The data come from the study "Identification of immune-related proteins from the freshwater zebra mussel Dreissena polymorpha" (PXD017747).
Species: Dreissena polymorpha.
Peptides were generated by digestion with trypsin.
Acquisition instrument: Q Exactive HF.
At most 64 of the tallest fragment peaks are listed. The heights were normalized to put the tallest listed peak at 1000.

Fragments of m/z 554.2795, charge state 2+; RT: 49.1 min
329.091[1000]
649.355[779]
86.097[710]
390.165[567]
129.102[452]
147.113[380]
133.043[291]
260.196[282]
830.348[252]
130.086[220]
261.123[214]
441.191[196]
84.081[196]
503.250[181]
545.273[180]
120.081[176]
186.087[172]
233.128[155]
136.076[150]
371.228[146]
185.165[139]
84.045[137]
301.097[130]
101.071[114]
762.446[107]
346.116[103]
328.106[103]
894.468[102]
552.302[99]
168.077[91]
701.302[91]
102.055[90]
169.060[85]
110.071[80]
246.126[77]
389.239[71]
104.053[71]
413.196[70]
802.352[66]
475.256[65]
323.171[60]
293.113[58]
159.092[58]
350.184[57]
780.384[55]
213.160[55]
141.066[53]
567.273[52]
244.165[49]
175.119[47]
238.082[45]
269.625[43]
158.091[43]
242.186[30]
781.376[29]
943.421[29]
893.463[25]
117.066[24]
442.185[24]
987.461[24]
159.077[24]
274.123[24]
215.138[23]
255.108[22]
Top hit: QGC(cam)LPYEIK (near certain, 99%)
Elemental formula: C49H78N12O15S | Matched intensity: 82% | Bonds covered: 7 of 8 | From protein: Cathepsin B-like cysteine proteinase (DPMN_021154, A0A9D4SAV5)
Annotation: imm(E-H2O) 84.045, imm(K-NH3) 84.081, imm(L/I) 86.097, a1 101.071, imm(E) 102.055, y1-H2O 129.102, y1-NH3 130.086, imm(C(cam)) 133.043, imm(Y) 136.076, y1 147.113, a2 158.091, b2-H2O 168.077, b2-NH3 169.060, b2 186.087, int(PY-CO) 233.128, y2-H2O 242.186, int(C(cam)L-CO) 246.126, y2 260.196, int(PY) 261.123, int(C(cam)L) 274.123, int(YE) 293.113, b3-H2O 328.106, b3-NH3 329.091, b3 346.116, y3-H2O 371.228, y3 389.239, int(PYE) 390.165, b4-H2O 441.191, int(LPYE) 503.250, p-H2O^2 545.273, y4 552.302, y5 649.355, b6-H2O 701.302, y6 762.446, b7-H2O 830.348